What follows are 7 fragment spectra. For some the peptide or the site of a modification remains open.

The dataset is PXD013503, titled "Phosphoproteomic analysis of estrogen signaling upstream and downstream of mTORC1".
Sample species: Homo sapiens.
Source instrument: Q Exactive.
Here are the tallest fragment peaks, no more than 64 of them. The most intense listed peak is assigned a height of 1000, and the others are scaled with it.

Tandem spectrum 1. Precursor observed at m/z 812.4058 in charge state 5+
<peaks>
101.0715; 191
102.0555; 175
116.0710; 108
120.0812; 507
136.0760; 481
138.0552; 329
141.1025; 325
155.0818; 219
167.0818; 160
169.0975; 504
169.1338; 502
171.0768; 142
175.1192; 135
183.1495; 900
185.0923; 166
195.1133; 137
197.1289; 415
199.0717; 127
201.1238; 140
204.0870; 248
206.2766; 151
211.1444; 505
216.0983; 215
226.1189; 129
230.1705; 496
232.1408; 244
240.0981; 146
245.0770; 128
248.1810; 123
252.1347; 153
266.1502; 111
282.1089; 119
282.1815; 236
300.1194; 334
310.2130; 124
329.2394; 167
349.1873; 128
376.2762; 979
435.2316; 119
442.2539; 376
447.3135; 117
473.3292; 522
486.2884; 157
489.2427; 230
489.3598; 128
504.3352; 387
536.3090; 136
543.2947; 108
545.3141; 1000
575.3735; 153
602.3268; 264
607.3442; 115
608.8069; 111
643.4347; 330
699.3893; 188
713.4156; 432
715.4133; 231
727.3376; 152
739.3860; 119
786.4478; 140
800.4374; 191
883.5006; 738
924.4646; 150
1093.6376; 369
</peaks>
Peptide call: no reliable match

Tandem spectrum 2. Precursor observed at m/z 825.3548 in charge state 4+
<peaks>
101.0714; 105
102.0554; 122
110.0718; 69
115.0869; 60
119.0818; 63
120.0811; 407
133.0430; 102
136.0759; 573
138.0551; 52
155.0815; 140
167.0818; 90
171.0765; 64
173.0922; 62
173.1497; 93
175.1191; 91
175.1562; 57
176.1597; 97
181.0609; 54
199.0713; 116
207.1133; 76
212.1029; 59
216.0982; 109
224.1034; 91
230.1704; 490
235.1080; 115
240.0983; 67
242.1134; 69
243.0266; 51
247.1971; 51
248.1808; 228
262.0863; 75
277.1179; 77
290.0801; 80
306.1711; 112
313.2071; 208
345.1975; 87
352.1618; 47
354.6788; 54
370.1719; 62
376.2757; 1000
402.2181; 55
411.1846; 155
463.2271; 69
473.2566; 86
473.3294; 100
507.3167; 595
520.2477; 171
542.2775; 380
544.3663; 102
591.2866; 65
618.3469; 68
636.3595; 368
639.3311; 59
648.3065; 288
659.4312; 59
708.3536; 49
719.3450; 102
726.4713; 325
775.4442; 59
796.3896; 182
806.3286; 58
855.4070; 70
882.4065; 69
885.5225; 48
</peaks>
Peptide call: no peptide assigned

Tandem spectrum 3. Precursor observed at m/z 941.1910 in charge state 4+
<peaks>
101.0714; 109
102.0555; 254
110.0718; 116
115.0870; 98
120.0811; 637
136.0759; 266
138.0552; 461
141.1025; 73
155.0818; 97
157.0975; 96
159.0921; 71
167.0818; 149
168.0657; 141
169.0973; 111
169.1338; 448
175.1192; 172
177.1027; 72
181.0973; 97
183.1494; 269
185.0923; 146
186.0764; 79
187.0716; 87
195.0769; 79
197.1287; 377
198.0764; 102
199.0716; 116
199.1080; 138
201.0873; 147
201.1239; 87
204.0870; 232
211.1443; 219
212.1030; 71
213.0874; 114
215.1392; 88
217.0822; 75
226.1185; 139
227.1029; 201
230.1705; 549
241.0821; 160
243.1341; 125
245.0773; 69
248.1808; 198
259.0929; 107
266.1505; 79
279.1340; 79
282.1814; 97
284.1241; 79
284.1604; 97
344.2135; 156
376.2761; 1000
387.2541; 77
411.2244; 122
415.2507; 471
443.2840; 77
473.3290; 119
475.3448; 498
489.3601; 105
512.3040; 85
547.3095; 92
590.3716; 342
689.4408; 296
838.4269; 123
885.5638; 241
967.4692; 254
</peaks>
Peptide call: unassigned

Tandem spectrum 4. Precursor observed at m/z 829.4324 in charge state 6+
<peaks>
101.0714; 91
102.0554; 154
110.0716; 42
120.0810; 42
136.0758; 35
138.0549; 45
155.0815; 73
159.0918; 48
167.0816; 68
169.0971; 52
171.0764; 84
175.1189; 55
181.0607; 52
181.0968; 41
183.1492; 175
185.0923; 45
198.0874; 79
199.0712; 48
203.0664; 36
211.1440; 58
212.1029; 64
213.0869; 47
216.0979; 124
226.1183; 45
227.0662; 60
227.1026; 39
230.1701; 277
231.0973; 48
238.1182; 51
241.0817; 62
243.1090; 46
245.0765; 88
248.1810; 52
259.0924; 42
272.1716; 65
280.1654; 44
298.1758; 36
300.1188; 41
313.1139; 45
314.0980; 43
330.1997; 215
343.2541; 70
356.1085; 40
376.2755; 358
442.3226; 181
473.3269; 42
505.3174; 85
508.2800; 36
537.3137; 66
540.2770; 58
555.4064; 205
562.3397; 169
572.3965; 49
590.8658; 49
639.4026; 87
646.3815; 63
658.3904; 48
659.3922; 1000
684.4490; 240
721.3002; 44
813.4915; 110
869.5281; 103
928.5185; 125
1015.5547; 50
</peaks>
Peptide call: no confident match

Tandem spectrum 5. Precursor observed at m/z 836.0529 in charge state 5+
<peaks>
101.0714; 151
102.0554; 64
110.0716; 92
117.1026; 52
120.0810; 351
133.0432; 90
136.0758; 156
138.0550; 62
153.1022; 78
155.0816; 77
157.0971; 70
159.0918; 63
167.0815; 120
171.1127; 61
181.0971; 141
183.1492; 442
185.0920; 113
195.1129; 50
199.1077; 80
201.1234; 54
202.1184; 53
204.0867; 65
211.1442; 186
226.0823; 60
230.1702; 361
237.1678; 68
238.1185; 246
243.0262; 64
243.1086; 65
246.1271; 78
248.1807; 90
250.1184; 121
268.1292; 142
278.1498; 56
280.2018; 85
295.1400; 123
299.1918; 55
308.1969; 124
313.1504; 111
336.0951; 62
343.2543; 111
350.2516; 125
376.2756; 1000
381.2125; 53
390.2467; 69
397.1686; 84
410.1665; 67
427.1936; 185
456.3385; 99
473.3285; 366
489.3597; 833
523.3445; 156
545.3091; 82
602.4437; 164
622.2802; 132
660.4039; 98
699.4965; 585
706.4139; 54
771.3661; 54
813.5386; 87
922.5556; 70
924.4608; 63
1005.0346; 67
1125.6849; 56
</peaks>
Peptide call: no confident match

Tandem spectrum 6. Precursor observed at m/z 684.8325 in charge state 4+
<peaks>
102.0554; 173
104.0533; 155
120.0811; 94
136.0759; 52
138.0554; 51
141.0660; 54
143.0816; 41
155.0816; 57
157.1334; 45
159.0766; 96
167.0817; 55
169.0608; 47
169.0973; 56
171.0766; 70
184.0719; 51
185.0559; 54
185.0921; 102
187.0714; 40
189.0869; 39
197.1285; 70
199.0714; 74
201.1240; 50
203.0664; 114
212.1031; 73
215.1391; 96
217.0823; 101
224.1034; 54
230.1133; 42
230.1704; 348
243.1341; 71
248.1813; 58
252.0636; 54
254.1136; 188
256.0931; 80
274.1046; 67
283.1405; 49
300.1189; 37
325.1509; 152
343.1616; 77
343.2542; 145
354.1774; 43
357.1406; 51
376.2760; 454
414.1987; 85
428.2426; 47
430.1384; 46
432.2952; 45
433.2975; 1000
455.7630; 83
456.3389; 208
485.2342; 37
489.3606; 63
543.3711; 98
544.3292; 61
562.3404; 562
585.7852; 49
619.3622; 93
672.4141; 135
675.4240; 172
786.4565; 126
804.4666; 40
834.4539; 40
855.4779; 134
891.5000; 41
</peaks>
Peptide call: no confident match

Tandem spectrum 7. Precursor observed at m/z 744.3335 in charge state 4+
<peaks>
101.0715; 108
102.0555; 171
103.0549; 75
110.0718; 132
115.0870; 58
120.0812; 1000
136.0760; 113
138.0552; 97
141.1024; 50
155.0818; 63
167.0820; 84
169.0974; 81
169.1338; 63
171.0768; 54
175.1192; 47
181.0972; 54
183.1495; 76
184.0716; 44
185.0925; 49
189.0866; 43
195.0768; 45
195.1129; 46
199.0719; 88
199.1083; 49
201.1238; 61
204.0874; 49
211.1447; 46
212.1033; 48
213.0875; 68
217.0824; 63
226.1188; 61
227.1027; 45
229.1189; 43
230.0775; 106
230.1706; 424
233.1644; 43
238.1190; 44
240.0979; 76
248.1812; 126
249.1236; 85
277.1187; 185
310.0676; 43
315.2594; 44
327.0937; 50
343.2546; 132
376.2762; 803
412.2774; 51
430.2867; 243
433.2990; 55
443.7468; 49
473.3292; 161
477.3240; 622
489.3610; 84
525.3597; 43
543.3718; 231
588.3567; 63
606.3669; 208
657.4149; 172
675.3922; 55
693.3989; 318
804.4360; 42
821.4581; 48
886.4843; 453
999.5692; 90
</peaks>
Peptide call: no reliable match